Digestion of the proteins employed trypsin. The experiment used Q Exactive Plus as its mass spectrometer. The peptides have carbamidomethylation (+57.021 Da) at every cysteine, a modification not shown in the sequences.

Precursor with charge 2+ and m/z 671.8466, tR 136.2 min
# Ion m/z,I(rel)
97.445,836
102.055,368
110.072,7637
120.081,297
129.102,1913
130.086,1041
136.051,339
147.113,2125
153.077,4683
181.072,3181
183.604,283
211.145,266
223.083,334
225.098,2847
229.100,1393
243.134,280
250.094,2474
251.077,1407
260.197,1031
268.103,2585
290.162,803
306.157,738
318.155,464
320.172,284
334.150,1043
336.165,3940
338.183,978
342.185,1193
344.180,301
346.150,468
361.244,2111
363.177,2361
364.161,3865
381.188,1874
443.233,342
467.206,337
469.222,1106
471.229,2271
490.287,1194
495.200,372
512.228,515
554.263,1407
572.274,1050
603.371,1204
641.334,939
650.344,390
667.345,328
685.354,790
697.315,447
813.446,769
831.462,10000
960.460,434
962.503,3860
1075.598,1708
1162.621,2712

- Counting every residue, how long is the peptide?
  Residues: 11.

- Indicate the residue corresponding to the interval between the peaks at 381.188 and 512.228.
  That is a gap of 131.040, so it matches methionine (M) (residue mass 131.040).

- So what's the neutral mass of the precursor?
  Computed: 1341.679 Da. Method: (m/z − 1.00728) × 2.

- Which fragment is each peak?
  147.11: y1; 260.20: y2; 361.24: y3; 490.29: y4; 603.37: y5; 831.46: y7; 962.50: y8; 1075.60: y9; 1162.62: y10; 181.07: b1; 268.10: b2; 381.19: b3; 512.23: b4; 129.10: y1-H2O; 130.09: y1-NH3; 813.45: y7-H2O; 250.09: b2-H2O; 363.18: b3-H2O; 153.08: a1; 229.10: int(MP); 243.13: int(LE); 342.19: int(LMP); 344.18: int(LET); 471.23: int(PMLE); 572.27: int(PMLET); 685.35: int(PMLETL); 102.06: imm E; 110.07: imm H

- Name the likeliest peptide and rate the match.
  [Carbamyl]-HSLMPMLETLK
Confidence in the match: 0.90
Competing matches: nothing close